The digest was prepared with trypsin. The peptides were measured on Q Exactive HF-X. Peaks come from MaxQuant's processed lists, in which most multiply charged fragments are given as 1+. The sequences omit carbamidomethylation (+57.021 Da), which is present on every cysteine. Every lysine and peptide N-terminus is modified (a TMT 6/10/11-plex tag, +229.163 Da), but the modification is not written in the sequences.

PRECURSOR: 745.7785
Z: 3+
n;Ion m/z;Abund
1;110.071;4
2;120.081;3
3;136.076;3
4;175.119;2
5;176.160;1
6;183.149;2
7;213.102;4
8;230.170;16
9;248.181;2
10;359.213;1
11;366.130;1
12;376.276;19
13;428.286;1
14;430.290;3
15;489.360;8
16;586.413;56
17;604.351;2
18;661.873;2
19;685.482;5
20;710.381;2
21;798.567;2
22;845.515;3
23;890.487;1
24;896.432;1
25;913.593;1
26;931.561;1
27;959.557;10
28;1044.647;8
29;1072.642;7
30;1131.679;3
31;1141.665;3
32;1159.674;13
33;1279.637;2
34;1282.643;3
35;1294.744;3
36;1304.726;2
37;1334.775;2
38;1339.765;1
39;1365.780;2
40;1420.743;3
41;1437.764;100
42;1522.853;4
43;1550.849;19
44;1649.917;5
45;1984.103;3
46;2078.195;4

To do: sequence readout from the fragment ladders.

The uncharged mass of the precursor at m/z 745.7785 (3+) is 2234.314 Da.

y ladder as read from the C-terminus, with water plus a proton (19.018) as the base:
y1 376.276: +357.258 = K(+229.16)
y2 489.360: +113.084 = L/I
y3 586.413: +97.053 = P
y4 685.482: +99.069 = V
y5 798.567: +113.085 = L/I
y6 913.593: +115.026 = D
Beyond the last y ion, up to the whole peptide (MH+): 1321.73 = a gap, left open

b series, N-terminal residue first, counted from a proton (1.007):
b1 359.213: +358.206 = E with the terminal +229.16
b3 845.515: +486.302 = perhaps E + K(+229.16) (order unknown)
b4 959.557: +114.042 = N
b5 1072.642: +113.085 = L/I
b6 1159.674: +87.032 = S
b8 1437.764: +278.090 = perhaps D + Y, or F + M, or M + M(+15.99) (order unknown)
b9 1550.849: +113.085 = L/I
b10 1649.917: +99.068 = V
Gap between the last b ion and the whole peptide (MH+, less water): 567.39 = a gap, left open

From b 1159.674, y 913.593 and the neutral mass: 163.06 = Y

Result: E(486.302 Da)NLSYDLVPLK, incomplete where a mass is shown. L stands for leucine or isoleucine, which have the same mass.

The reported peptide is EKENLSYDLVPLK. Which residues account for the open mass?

K[TMT6plex]E weighs 486.300, for the gap of 486.302.
Total: 2234.313 Da calculated, 2234.314 Da from the precursor.

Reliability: 99%
Assigned peaks:
- 1437.764: b8
- 586.413: y3
- 376.276: y1
- 1550.849: b9
- 230.170: whole tag
- 1159.674: b6
- 959.557: b4
- 1044.647: a5
- 489.360: y2
- 1072.642: b5
- 1649.917: b10
- 685.482: y4
- 1522.853: a9
- 1420.743: b8-NH3
- 1141.665: b6-H2O
- 136.076: immonium Y
- 845.515: b3
- 1131.679: a6
- 1304.726: b7-H2O
- 798.567: y5
- 661.873: b7^2+
- 710.381: b8-H2O^2+
- 931.561: a4
- 913.593: y6
- 366.130: internal-SYD
- 359.213: b1